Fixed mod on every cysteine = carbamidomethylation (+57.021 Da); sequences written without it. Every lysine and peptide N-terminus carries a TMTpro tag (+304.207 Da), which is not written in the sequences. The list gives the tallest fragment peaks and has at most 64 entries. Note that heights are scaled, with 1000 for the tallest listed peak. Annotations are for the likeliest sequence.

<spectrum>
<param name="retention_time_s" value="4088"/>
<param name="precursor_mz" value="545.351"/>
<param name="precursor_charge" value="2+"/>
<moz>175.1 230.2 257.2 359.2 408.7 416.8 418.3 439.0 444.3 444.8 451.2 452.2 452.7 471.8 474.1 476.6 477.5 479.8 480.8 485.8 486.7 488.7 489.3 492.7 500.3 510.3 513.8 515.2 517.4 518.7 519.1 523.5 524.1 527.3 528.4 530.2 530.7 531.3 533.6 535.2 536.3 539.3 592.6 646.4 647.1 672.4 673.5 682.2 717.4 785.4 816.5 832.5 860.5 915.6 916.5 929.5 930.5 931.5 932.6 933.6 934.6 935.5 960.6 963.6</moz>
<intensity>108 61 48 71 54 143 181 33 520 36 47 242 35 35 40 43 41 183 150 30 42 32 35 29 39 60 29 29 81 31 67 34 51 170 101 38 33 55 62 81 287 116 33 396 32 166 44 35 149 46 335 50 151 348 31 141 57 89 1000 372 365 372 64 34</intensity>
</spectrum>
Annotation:
175.1 → y1
444.3 → y4
672.4 → y6
418.3 → b1
517.4 → b2
646.4 → b3
717.4 → b4
816.5 → b5
915.6 → b6
257.2 → y2-NH3
489.3 → a2
536.3 → precursor-H2O²⁺
673.5 → y6 isotope
916.5 → b6 isotope
Ranked matches: {"LVEAVVR": 0.98}
Modified residues: only the fixed ones
Molecular formula: C43[13C]7H89N11[15N]2O13
Theoretical neutral mass: 1088.6878 Da
Share of listed intensity explained: 34%
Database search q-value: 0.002
From protein: Putative esterase (KY5_7982, A0A291QMC3)
Location: 376-382
Species: Streptomyces formicae

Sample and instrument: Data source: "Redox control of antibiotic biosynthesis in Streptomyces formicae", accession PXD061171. Biological source: Streptomyces formicae. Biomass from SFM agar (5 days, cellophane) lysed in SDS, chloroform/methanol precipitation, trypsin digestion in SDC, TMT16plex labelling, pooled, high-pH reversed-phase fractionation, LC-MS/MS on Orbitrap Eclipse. Conditions of this sample: material: whole-cell biomass; medium: SFM agar; time: 5 days growth. The digesting enzyme was trypsin. Data were collected with CID fragmentation on Orbitrap Eclipse. Low-resolution MS/MS; allow 0.5 m/z on fragment masses.